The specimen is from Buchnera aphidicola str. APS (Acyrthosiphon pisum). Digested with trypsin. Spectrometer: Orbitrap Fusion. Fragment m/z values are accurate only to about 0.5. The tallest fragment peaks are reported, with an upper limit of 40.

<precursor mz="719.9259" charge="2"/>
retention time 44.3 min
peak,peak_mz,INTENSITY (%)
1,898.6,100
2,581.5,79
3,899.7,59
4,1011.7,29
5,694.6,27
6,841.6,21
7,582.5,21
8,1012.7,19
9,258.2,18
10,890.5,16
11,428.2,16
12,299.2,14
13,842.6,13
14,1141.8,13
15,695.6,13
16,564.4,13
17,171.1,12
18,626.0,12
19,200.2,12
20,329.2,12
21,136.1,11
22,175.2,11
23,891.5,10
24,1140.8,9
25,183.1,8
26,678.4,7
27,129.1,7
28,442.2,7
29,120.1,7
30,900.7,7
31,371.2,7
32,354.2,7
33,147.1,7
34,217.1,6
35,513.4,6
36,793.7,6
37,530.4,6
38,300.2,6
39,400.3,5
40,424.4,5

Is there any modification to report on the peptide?
No, there is none to report.

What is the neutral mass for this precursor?
Take the m/z, subtract 1.00728, multiply what remains by 2, and you get 1437.837 Da.

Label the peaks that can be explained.
immonium F 120.1; b2 171.1; y1 175.2; b3 299.2; a4 400.3; b4 428.2; a5 513.4; y5-17 564.4; y5 581.5; y5 iso1 582.5; y11-18^2+ 626.0; y6 694.6; y6 iso1 695.6; y7 841.6; y7 iso1 842.6; y8 898.6; y8 iso1 899.7; y9 1011.7; y9 iso1 1012.7; y10 1140.8

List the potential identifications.
VAQEIGFLPPLVR
Assignment confidence: high, 98%

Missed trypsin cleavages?
Missed sites: 0.

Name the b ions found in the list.
b2, b3 and b4.

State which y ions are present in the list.
y1, y5, y6, y7, y8, y9 and y10.